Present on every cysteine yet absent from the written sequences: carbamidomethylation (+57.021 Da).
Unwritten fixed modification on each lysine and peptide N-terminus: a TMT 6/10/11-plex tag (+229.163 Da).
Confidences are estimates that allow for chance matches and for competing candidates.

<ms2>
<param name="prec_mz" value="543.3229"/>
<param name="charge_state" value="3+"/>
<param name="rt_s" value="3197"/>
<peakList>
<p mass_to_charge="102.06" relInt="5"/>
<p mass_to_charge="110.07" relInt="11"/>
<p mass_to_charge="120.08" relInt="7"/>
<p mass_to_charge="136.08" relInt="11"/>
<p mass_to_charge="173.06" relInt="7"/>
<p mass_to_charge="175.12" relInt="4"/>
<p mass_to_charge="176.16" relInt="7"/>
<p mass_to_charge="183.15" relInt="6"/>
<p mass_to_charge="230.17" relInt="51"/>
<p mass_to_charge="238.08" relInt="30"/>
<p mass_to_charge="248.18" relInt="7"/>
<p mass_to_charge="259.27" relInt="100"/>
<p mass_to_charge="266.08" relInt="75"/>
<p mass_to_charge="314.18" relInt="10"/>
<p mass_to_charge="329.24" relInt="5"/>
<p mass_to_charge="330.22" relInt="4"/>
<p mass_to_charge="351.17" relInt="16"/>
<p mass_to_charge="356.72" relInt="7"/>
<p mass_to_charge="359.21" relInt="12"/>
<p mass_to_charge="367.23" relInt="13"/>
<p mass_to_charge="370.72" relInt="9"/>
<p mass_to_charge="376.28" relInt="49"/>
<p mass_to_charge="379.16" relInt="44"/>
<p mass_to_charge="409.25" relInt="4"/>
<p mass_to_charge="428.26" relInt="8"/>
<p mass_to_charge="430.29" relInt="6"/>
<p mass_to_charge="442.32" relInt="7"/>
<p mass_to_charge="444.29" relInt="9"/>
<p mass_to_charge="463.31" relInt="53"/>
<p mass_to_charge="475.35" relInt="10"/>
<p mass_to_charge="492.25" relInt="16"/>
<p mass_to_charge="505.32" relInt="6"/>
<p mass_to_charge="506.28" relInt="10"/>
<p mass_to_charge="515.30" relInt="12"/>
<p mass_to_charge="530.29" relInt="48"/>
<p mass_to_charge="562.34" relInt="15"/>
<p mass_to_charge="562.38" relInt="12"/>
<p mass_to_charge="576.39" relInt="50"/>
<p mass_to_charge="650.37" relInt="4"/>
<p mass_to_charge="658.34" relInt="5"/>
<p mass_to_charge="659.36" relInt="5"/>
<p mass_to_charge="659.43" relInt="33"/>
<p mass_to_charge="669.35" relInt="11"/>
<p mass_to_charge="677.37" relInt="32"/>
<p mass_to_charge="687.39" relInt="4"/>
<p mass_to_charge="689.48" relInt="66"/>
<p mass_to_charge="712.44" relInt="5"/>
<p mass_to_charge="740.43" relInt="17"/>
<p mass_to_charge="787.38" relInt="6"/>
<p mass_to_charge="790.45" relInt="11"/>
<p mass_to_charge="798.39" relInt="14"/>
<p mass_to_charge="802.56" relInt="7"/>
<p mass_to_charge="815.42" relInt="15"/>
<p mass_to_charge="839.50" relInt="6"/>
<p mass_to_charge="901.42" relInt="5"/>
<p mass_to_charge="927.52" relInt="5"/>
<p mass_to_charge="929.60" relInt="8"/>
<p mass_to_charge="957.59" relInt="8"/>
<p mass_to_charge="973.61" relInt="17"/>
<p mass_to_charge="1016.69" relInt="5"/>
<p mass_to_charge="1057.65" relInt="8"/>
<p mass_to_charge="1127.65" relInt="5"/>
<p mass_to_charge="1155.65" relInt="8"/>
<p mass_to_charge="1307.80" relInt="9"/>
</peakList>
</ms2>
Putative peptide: HYPLVINGEK
Confidence: 99%
Close rivals: -
Modifications: only the fixed ones
Precursor error: -1.9 ppm
Intensity explained: 24%
Bonds covered: 8 of 9
Protein match: 1-pyrroline-5-carboxylate dehydrogenase (rocA, P39634)
Measured neutral mass: 1626.947 Da
Order taken from the database: I6-N7
Peak identities:
  376.28 y1
  505.32 y2
  562.34 y3
  367.23 b1
  530.29 b2
  314.18 b3 2+
  740.43 b4
  370.72 b4 2+
  839.50 b5
  659.36 y4-NH3
  712.44 a4
  102.06 Imm-E
  110.07 Imm-H
  136.08 Imm-Y
  230.17 cleaved tag

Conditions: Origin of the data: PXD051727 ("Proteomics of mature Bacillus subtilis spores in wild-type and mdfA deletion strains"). Organism(s): Bacillus subtilis PY79. Recorded for this sample: strain: PY79; material: mature spores; extract: high pH reversed-phase peptide fraction; fraction: 3. The proteins underwent trypsin digestion. Acquisition was done on Orbitrap Fusion.